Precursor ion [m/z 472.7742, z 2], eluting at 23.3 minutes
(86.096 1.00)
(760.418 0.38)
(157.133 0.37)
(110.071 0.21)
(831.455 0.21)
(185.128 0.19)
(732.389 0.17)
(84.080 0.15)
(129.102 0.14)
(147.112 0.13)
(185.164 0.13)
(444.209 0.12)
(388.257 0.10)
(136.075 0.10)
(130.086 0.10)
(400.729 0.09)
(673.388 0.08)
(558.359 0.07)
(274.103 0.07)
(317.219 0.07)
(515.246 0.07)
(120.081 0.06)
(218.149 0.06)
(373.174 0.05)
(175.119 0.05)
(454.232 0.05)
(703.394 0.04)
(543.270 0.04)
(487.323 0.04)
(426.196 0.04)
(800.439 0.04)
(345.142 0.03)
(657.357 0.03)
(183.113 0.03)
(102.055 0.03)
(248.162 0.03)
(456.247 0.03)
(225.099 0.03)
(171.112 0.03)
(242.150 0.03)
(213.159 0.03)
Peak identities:
147.11 y1
218.15 y2
317.22 y3
388.26 y4
487.32 y5
558.36 y6
673.39 y7
760.42 y8
831.46 y9
185.13 b2
129.10 y1-H2O
130.09 y1-NH3
157.13 a2
171.11 internal AV
242.15 internal AVA
274.10 internal ASD
345.14 internal ASDA
84.08 imm K-NH3
86.10 imm L/I
Best match: LASDAVAVAK
Conf.: near certain, 99%
Modifications: none
Molecular formula: C41H73N11O14
Calculated monoisotopic mass: 943.5338 Da
Share of listed intensity explained: 69%
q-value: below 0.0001
Protein match: Uncharacterized protein (TGME49_222350, S8GJP0)
Residues: 211-220
Order taken from the database: none

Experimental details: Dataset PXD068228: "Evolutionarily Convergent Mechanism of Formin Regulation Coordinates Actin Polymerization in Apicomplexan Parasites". Origin (species): Toxoplasma gondii ME49. The sample: strain: ME49; extract: in-gel tryptic digest. The digest was prepared with trypsin. The spectra were recorded on Orbitrap Eclipse.